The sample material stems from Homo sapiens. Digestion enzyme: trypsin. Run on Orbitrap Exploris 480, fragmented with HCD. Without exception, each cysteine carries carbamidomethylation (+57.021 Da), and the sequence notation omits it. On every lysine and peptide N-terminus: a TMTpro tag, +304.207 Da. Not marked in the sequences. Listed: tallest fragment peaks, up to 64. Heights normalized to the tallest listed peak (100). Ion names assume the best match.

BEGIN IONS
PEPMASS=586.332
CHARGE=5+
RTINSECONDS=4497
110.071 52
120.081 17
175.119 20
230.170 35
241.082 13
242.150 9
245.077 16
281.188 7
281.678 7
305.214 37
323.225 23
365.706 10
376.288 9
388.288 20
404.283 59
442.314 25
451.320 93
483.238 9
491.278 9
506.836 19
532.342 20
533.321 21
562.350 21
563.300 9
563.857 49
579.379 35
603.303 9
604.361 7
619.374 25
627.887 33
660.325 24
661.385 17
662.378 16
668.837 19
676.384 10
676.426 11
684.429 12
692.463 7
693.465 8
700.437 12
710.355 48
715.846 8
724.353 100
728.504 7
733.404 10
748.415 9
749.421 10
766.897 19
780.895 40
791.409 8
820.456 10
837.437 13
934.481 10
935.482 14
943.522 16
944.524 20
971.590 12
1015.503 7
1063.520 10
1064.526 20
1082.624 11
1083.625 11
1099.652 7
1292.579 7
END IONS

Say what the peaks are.
242.150 [internal QI]; 305.214 [intact tag]; 376.288 [a1]; 404.283 [b1]; 442.314 [y2++]; 451.320 [y1]; 506.836 [y3++]; 533.321 [b2]; 562.350 [internal EK]; 563.857 [y4++]; 603.303 [b7++]; 619.374 [y5-NH3++]; 627.887 [y5++]; 660.325 [b8++]; 684.429 [y6++]; 715.846 [b9-NH3++]; 724.353 [b9++]; 780.895 [b10++]; 791.409 [b4]; 837.437 [b11++]

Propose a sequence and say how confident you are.
1. VEEEEERNQILQNEKK	0.99
Likely also present: VQESADELQK (3+, m/z 585.66): 532.342 [b2]; 579.379 [y2]; 661.385 [b3]; 692.463 [y3]; 748.415 [b4]; 934.481 [b6]; 1063.520 [b7]